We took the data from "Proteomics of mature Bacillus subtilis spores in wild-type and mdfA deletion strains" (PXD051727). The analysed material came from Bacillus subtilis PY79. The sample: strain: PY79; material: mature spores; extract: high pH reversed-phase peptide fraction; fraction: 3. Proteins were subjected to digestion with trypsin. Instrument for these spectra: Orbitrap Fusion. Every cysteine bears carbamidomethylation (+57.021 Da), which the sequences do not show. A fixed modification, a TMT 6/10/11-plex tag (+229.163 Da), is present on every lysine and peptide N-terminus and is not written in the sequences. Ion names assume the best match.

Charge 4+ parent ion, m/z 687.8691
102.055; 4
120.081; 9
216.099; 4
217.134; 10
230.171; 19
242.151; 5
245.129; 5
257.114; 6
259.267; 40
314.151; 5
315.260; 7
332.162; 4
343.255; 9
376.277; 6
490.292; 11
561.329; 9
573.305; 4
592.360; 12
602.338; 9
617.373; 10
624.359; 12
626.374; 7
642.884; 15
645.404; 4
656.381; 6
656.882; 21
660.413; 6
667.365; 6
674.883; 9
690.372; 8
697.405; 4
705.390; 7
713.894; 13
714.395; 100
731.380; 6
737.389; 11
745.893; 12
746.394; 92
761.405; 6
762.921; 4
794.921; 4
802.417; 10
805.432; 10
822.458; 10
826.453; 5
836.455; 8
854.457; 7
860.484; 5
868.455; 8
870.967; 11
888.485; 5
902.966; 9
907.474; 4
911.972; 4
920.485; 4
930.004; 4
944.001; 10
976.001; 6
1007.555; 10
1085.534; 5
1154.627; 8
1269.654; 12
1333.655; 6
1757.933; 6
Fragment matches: 805.432 is b_5, 102.055 is Imm-E, 120.081 is Imm-F, 230.171 is tag ion
First choice: EEIFGPVLTAIPYETVDEVIER (low); FADAPEVVSLADRAPRTSNSFLR (very low)
Different peptides fit this precursor.
Observed mass: 2747.447 Da